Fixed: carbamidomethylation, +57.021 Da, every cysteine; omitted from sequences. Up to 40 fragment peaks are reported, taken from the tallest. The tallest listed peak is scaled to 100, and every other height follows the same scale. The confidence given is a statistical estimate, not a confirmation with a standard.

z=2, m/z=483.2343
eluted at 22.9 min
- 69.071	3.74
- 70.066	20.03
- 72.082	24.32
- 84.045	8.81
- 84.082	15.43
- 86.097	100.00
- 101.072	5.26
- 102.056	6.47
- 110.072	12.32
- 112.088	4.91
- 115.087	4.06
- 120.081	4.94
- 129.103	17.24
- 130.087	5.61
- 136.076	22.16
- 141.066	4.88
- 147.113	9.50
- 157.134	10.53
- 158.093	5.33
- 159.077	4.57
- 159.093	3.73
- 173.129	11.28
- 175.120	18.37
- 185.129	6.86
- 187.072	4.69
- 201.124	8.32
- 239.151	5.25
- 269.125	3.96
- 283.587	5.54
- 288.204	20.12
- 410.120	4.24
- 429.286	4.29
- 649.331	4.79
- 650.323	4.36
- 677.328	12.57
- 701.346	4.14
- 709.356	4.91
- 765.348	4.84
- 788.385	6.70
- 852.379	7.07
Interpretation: ISDDLM[Oxidation]QK
Certainty: 0.99
Close rivals: nothing close
Calculated mass: 964.4535 Da
Matched intensity: 48%
Cleavages seen: 4 of 7
Protein match: 26S proteasome non-ATPase regulatory subunit 3 (PSMD3, O43242)
Protein positions: 187-194
Stretches of unproven order: D4-Q7
Marked peaks: {"Imm-Q-NH3": 84.045, "Imm-K-NH3": 84.082, "Imm-L/I": 86.097, "Imm-Q": 101.072, "y1-H2O": 129.103, "y1-NH3": 130.087, "y1": 147.113, "a2": 173.129, "b2": 201.124, "y5": 650.323, "y6-CH4SO": 701.346, "y6": 765.348, "y7-CH4SO": 788.385, "y7": 852.379}

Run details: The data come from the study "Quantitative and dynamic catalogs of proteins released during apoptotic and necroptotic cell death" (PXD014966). The sample was obtained from Homo sapiens. Urea denaturation and sonication, DTT reduction, iodoacetamide alkylation, LysC/trypsin overnight digestion, C18 StageTip cleanup; label-free LC-MS/MS on Orbitrap instruments. Recorded for this sample: time: 7 h; method: label-free. Proteolysis: trypsin. Fragmentation by HCD.